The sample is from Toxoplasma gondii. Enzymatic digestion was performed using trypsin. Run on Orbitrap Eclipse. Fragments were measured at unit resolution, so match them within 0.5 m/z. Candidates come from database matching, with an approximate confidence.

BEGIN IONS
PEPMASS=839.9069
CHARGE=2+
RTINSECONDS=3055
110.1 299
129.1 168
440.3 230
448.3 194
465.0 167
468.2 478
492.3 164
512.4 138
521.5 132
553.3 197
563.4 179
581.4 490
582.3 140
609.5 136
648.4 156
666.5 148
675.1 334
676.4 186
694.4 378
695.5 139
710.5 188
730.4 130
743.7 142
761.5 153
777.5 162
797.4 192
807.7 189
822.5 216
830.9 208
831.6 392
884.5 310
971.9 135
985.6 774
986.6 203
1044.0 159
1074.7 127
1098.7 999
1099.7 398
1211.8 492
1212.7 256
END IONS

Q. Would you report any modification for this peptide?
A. None.

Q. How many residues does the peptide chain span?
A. 15 residues in total.

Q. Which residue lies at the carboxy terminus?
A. Residue: arginine (R).

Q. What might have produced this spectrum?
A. DNTHLLTSSFDTTAR
How sure: confident, 99%

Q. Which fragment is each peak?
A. 110.1 (immonium H) | 440.3 (a4) | 448.3 (y4) | 468.2 (b4) | 553.3 (a5) | 563.4 (y5 or b5-H2O) | 581.4 (b5) | 582.3 (b5+i) | 666.5 (a6) | 675.1 (y12^2) | 676.4 (b6-H2O) | 694.4 (b6) | 695.5 (b6+i) | 710.5 (y6) | 777.5 (b7-H2O) | 797.4 (y7) | 830.9 (p-H2O^2) | 884.5 (y8) | 985.6 (y9) | 986.6 (y9+i) | 1098.7 (y10) | 1099.7 (y10+i) | 1211.8 (y11) | 1212.7 (y11+i)

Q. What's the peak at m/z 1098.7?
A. The peak at m/z 1098.7 is the ion y10, which here means the last 10 residues (LTSSFDTTAR), charge 1+.

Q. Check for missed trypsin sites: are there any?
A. There are none.

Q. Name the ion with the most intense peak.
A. The annotation at m/z 1098.7 is y10, which stands for the last 10 residues (LTSSFDTTAR), charge 1+.